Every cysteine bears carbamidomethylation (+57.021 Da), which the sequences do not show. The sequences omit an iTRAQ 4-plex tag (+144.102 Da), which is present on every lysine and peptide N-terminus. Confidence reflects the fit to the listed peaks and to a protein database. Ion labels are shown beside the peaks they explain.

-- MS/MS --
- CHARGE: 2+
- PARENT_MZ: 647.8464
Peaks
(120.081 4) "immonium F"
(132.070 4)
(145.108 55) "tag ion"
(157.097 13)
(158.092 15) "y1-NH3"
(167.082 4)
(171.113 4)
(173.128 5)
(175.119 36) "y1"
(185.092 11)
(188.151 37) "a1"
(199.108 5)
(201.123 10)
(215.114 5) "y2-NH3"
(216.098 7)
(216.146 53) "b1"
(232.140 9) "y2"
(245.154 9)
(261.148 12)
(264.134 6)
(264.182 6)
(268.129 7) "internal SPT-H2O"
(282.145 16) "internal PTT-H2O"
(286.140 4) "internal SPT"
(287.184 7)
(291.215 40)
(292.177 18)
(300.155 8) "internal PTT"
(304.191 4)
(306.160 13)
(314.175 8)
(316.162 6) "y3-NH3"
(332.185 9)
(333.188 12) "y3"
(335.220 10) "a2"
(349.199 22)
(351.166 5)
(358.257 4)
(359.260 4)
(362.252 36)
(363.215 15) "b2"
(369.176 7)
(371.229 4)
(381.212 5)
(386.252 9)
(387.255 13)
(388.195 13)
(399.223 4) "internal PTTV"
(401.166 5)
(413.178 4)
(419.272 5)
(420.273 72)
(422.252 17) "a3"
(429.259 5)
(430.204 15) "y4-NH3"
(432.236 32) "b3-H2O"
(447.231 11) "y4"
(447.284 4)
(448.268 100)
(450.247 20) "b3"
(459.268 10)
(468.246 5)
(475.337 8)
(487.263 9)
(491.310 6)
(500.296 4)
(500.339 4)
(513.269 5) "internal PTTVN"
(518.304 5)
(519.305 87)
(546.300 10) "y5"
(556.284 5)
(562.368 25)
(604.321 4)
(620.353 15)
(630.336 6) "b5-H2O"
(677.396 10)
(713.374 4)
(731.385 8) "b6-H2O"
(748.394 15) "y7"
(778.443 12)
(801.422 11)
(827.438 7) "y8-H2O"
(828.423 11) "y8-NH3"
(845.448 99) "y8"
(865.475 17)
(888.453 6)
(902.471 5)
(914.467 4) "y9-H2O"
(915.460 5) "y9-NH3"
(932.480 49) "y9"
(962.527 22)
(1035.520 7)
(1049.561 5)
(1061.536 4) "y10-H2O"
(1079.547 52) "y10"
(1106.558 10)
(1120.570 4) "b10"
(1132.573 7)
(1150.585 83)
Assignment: AFSPTTVNTGR, probability 99%
Explained intensity: 43% | Backbone bonds with an ion: 9 of 10 | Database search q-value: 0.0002 | Protein: Protein transport protein Sec61 subunit alpha isoform 1 (Sec61a1, P61620) | Measured neutral mass: 1293.678 Da

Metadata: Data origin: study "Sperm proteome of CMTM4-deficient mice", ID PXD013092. Derived from Mus musculus. Sample details: material: sperm; itraq mix: Cmtm4 knockout and wild type. The proteins underwent trypsin digestion. The instrument was Q Exactive.